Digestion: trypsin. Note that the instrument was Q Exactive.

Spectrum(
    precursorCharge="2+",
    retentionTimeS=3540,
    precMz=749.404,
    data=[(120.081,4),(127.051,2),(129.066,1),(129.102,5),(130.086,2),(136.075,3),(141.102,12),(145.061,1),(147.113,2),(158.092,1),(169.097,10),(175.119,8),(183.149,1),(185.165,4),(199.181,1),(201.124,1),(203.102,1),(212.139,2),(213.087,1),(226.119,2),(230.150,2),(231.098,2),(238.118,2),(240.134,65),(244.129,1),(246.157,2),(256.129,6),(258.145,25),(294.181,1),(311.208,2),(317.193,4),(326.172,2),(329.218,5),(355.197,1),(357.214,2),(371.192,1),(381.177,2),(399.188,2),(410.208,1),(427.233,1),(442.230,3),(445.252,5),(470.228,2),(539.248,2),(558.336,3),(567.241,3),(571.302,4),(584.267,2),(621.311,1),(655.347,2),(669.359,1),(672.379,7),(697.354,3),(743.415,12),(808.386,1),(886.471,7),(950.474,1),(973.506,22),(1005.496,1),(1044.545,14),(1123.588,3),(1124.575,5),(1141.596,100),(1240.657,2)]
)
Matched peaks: 175.119 [y1+ +R], 246.157 [y2+ +A], 317.193 [y3+ +A], 445.252 [y4+ +Q], 558.336 [y5+ +L], 672.379 [y6+ +N], 743.415 [y7+ +A], 886.471 [y8+ +E(+14.02)], 973.506 [y9+ +S], 1044.545 [y10+ +A], 1141.596 [y11+ +P], 571.302 [y11++], 1240.657 [y12+ +V], 145.061 [b2+ +GS], 258.145 [b3+ +L], 357.214 [b4+ +V], 158.092 [y1-NH3+], 655.347 [y6-NH3+], 1123.588 [y11-H2O+], 1124.575 [y11-NH3+], 127.051 [b2-H2O+], 240.134 [b3-H2O+], 230.150 [a3+], 329.218 [a4+], 141.102 [int. PA-CO], 169.097 [int. PA], 201.124 [int. SL], 203.102 [int. SE(+14.02)-CO], 213.087 [int. SE(+14.02)-H2O], 231.098 [int. SE(+14.02)], 238.118 [int. PAS-H2O], 256.129 [int. PAS], 355.197 [int. VPAS], 399.188 [int. PASE(+14.02)], 427.233 [int. ANLQ], 442.230 [int. E(+14.02)ANL], 470.228 [int. PASE(+14.02)A], 584.267 [int. PASE(+14.02)AN]
Leading candidate: GSLVPASE(+14.02)ANLQAAR, good, 90%
Share of listed intensity explained: 87%
Bonds covered: 13 of 14
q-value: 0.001
Stretches of unproven order: G1-S2